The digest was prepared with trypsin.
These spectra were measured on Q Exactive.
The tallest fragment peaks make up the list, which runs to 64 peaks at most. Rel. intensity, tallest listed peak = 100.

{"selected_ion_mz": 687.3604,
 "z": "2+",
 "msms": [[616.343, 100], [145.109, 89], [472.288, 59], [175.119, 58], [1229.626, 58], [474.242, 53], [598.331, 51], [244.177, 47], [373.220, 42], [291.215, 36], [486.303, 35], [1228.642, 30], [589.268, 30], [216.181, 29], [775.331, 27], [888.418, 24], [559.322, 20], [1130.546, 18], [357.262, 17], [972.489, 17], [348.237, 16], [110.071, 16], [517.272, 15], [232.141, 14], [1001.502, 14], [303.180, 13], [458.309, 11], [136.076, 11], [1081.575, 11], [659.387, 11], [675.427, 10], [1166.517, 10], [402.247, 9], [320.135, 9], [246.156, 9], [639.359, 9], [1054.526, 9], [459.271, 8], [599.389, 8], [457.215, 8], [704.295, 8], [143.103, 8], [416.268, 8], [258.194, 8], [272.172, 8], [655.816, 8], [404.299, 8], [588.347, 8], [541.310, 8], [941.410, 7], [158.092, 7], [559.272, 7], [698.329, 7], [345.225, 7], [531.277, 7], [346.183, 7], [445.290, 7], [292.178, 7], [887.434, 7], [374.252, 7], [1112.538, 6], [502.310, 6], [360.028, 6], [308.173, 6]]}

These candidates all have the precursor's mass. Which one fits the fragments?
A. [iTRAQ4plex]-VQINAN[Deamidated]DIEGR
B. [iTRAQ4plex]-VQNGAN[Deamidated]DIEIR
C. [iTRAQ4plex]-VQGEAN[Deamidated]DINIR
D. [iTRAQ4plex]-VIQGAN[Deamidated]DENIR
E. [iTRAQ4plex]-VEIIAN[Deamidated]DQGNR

Answer: E
Totals of matched b and y ions: 4 for A, 3 for B, 5 for C, 6 for D and 13 for E.

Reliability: 0.99
Peak annotations: y1 at 175.12; y3 at 346.18; y4 at 474.24; y5 at 589.27; y6 at 704.30; y7 at 775.33; y8 at 888.42; y9 at 1001.50; y10 at 1130.55; b1 at 244.18; b2 at 373.22; b3 at 486.30; b4 at 599.39; y1-NH3 at 158.09; y4-NH3 at 457.22; y10-H2O at 1112.54; a1 at 216.18; a2 at 345.23; a3 at 458.31; tag ion at 145.11